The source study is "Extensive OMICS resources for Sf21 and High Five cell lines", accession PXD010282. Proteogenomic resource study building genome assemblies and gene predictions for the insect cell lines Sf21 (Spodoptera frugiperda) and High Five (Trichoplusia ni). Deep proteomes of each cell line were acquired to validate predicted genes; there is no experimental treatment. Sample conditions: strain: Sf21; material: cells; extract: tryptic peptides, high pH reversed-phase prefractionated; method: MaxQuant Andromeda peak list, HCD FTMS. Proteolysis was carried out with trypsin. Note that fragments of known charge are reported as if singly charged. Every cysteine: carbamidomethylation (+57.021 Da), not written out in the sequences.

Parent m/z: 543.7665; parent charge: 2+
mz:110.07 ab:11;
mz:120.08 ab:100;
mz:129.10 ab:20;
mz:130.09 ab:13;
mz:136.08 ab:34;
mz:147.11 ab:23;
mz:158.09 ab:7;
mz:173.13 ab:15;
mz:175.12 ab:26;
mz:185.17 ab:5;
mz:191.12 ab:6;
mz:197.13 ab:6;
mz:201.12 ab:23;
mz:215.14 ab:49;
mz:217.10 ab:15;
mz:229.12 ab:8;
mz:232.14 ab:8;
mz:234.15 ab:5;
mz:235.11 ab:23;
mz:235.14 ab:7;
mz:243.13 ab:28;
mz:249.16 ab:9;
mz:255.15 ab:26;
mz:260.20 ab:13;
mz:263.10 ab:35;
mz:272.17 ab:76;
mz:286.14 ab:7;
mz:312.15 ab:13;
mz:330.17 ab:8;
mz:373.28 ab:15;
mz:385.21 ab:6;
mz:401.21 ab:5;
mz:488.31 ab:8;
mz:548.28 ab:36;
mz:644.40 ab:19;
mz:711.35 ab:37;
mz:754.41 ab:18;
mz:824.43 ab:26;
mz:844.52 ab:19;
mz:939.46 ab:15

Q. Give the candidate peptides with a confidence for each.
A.
- FDLYFEPR 0.99

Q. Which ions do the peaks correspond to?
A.
175.12,y1 +R
272.17,y2 +P
401.21,y3 +E
548.28,y4 +F
711.35,y5 +Y
824.43,y6 +L
939.46,y7 +D
263.10,b2 +FD
158.09,y1-NH3
255.15,y2-NH3
235.11,a2
201.12,internal DL-CO
229.12,internal DL
120.08,imm(F)
136.08,imm(Y)

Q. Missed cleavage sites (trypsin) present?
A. The peptide contains none.

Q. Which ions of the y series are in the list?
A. y1, y2, y3, y4, y5, y6 and y7.